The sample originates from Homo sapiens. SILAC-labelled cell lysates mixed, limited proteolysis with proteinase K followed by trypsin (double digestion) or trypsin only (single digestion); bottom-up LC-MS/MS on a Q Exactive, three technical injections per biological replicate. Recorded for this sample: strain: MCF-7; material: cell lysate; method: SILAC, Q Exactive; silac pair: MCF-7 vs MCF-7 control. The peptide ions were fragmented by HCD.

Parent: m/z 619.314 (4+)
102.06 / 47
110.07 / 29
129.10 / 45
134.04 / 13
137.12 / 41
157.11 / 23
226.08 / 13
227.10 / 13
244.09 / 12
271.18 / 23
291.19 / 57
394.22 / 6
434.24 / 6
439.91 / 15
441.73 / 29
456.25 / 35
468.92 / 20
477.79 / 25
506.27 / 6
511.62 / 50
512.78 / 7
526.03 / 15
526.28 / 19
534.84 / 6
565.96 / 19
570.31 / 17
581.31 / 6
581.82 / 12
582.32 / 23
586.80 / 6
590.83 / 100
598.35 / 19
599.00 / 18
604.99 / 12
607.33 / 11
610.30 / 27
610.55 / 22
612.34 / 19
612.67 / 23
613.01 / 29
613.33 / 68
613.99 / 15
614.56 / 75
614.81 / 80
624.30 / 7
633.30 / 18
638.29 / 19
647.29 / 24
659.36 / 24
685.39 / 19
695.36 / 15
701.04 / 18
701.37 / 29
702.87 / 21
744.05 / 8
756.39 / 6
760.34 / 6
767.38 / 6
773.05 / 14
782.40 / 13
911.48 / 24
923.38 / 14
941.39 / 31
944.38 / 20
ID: ENEPREADKSHPEQRELRPR picked at isotope +1 [0.90]
PTMs: none
Calculated monoisotopic mass: 2472.2218 Da
Intensity explained: 54%
Backbone bonds with an ion: 9 of 19
Species: Homo sapiens
Residues whose order the peaks leave open: P4-D8, P12-E13, Q14-E16, L17-R20
Annotated peaks: 102.06 is a(1), 110.07 is immonium H, 157.11 is y(1)-H2O, 226.08 is b(2)-H2O, 227.10 is internal EP, 244.09 is b(2), 271.18 is y(4)^2, 394.22 is y(9)^3, 439.91 is y(10)^3, 468.92 is y(11)^3, 477.79 is y(7)^2, 511.62 is y(12)^3, 526.03 is y(17)^4, 526.28 is y(17)^4 iso1, 581.82 is y(9)-H2O^2, 582.32 is y(9)-NH3^2, 586.80 is y(19)^4, 590.83 is y(9)^2, 614.56 is prec-H2O^4, 614.81 is prec-NH3^4, 638.29 is b(11)-H2O^2, 647.29 is b(11)^2, 659.36 is y(10)^2, 701.04 is y(17)^3, 701.37 is y(17)^3 iso1, 702.87 is y(11)^2, 744.05 is y(18)^3, 760.34 is b(13)^2, 923.38 is b(8)-H2O, 941.39 is b(8)